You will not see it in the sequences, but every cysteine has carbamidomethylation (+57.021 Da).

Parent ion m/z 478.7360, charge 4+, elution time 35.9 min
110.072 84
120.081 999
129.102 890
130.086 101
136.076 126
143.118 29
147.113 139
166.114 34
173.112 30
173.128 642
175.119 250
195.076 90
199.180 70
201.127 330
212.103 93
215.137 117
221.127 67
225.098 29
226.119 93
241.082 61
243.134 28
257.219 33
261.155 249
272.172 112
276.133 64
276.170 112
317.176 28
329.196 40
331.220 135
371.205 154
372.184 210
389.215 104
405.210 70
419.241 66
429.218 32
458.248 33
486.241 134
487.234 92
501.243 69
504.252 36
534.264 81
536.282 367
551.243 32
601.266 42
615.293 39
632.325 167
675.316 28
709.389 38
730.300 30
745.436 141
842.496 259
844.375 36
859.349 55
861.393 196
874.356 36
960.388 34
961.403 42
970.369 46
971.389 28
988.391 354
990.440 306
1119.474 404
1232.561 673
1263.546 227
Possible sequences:
1) FKEEEDTRNNLFQNK | 99%
Mods: none
Intensity explained: 39%
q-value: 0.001
Protein match: Myosin heavy chain, muscle isoform X13 (LOC409843, A0A7M7IMM0)
Residues: 930-944
Protein's organism: Apis mellifera
Measured neutral mass: 1910.915 Da
Order taken from the database: F1-K2, E5-N10
Marked peaks: F immonium (120.081), y1-18 (129.102), y1-17 (130.086), y1 (147.113), y2 (261.155), b2 (276.170), y3-18 (371.205), y3-17 (372.184), y3 (389.215), b3 (405.210), internal-TRNN (486.241), b4 (534.264), y4 (536.282), b10 (1263.546)

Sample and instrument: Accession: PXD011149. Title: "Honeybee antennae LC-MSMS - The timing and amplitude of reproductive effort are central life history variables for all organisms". Source organism: Apis mellifera. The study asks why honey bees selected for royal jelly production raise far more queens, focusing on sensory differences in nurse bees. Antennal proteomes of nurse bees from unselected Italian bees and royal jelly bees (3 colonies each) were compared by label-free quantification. Nurse bee antennae homogenized in liquid nitrogen, urea/thiourea/CHAPS lysis, trypsin digestion, high pH reversed-phase fractionation into 7 fractions; nano-LC-MS/MS on Q Exactive HF with EASY-nLC 1200; label-free quantification in PEAKS. Protein digestion was performed with trypsin.